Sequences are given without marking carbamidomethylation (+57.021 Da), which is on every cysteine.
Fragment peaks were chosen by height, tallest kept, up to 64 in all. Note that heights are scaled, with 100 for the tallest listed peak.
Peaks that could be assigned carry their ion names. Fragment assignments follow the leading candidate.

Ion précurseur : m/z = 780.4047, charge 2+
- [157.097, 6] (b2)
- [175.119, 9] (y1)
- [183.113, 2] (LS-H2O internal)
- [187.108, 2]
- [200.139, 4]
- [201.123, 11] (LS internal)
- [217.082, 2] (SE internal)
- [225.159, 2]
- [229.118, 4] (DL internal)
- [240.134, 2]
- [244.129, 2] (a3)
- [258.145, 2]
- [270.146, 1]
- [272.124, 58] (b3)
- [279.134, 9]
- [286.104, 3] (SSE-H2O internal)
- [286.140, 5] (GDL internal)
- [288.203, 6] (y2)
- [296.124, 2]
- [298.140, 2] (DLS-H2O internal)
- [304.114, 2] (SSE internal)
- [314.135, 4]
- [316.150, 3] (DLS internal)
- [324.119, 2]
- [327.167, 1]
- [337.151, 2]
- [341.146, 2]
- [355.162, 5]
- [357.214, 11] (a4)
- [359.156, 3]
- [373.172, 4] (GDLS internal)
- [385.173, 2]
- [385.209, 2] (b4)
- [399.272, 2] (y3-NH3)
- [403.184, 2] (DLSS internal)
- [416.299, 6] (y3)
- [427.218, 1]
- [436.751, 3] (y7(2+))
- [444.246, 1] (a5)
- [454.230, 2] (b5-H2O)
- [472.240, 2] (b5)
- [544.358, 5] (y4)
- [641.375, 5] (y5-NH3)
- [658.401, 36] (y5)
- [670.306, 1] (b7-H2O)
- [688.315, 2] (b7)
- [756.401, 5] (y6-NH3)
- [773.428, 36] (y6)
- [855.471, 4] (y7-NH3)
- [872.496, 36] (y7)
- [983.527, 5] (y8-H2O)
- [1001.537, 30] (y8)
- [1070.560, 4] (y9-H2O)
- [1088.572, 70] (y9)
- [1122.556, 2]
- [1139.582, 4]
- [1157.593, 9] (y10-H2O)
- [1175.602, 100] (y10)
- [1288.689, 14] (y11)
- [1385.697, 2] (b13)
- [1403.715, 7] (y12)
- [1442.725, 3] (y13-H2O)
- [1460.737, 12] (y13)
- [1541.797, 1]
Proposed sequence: VGDLSSEVDNQKLR (0.99)
Calculated monoisotopic mass: 1558.7951 Da
Precursor mass error: -0.2 ppm
Explained intensity: 91%
Bond coverage: 13 of 13
Protein: Cytotoxic granule-associated RNA binding protein tiar-1 (tiar-1, Q95QV8)
Protein positions: 139-152
Taxon: Caenorhabditis elegans
Observed mass: 1558.795 Da
Peptide ends: one end was not made by the enzyme

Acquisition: The sample material stems from Caenorhabditis elegans. Conditions of this sample: strain: syp-4::ha(ie29); gfp::cosa-1(meIs8); genotype: HA-tagged SYP-4, GFP-tagged COSA-1; material: meiotic nuclei from germline; time: young adult (48 hours after L1); medium: peptone-enriched nematode growth medium with E. coli OP50; treatment: bait: anti-HA antibody (SYP-4::HA); extract: anti-HA immunoprecipitation, in-gel digestion. Cleaved with chymotrypsin.